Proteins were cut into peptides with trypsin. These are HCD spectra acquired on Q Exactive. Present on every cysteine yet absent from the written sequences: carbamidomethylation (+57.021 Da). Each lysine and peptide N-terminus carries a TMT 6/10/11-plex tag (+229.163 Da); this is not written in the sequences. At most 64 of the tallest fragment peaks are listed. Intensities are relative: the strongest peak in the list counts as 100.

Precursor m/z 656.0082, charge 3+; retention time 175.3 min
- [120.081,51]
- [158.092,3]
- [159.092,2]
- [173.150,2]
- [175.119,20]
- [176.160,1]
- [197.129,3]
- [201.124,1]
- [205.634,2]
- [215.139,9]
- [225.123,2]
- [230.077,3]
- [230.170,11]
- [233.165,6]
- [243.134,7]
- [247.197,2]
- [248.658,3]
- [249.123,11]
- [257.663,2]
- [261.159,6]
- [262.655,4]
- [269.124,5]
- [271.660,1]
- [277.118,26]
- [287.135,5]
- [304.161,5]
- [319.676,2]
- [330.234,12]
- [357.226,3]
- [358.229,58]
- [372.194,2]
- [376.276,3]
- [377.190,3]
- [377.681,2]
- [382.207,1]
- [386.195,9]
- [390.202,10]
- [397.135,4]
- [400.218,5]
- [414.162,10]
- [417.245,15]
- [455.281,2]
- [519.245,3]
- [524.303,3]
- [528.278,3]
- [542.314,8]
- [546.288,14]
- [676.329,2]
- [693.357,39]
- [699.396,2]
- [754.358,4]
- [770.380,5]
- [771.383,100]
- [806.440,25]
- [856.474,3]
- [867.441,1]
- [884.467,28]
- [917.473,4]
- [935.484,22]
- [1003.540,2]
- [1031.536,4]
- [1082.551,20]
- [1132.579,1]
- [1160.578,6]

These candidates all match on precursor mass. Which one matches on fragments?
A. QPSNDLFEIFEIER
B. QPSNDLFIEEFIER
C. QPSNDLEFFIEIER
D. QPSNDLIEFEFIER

Answer A: QPSNDLFEIFEIER. How many b and y ions match? 15 for A, 12 for B, 12 for C and 10 for D.

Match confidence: very high, 99%
Labelled peaks: b5+ (771.383), b1+ (358.229), Imm-F (120.081), y5+ (693.357), b6+ (884.467), internal FE (277.118), y6+ (806.440), y7+ (935.484), y1+ (175.119), y8+ (1082.551), y3+ (417.245), y4+ (546.288), a1+ (330.234), internal FE-CO (249.123), intact tag (230.170), internal LFE (390.202), internal PSND (414.162), internal EI-CO (215.139), b3+ (542.314), internal EI (243.134), b8+ (1160.578), internal LF (261.159), internal LF-CO (233.165), y2-NH3+ (287.135), y2+ (304.161), y3-NH3+ (400.218), b7+ (1031.536), y7-H2O+ (917.473), b5-NH3+ (754.358), internal EIFE (519.245), b3-H2O+ (524.303), y4-H2O+ (528.278), y1-NH3+ (158.092), internal ND (230.077), a6+ (856.474), internal LFE-H2O (372.194), a7+ (1003.540), b2+ (455.281), y5-NH3+ (676.329), internal EI-H2O (225.123), a8+ (1132.579), b6-NH3+ (867.441)